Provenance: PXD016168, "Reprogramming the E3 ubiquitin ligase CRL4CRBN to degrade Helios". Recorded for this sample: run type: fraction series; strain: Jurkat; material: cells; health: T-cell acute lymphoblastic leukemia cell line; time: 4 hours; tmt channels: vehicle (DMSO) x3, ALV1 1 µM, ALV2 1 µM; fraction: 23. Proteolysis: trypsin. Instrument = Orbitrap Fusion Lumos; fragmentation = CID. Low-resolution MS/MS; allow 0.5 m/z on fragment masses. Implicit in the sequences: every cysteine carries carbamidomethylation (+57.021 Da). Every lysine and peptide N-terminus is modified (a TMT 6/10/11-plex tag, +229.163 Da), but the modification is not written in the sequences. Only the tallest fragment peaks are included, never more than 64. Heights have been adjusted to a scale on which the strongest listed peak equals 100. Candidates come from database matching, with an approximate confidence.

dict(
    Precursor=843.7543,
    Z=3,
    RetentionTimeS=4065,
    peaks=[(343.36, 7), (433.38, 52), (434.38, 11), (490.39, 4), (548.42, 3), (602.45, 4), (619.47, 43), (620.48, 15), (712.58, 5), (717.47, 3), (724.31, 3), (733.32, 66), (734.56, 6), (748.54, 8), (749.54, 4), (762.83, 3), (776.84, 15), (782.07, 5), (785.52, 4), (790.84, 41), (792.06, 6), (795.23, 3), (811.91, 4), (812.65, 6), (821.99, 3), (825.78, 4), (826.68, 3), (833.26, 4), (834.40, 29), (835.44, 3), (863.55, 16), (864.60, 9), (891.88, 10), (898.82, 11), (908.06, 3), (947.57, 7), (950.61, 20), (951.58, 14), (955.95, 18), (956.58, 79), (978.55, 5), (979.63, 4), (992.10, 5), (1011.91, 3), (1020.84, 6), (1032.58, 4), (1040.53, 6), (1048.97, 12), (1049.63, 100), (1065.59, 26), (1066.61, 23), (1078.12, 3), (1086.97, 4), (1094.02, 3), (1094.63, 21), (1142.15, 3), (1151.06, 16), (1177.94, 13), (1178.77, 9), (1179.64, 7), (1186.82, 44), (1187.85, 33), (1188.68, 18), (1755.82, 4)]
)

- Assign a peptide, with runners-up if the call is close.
  LFEESDDKEDEDADGK
Reliability: 0.99

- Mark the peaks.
  433.38 (y2); 548.42 (y3); 863.55 (y6); 978.55 (y7); 733.32 (y9 2+); 790.84 (y10 2+); 891.88 (y12 2+); 1020.84 (y14 2+); 1094.02 (y15 2+); 343.36 (b1); 490.39 (b2); 748.54 (b4); 950.61 (b6); 1065.59 (b7); 776.84 (b9 2+); 834.40 (b10 2+); 898.82 (b11 2+); 1048.97 (b14 2+); 717.47 (y5-NH3); 619.47 (y4 or b3); 955.95 (y13 2+ or b12 2+); 434.38 (y2 isotope); 749.54 (b4 isotope); 864.60 (y6 isotope); 951.58 (b6 isotope); 979.63 (y7 isotope)

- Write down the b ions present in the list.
  b1, b2, b4, b6, b7, b9, b10, b11 and b14.

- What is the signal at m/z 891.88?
  At m/z 891.88: y12 2+, corresponding to the last 12 residues (SDDKEDEDADGK), charge 2+.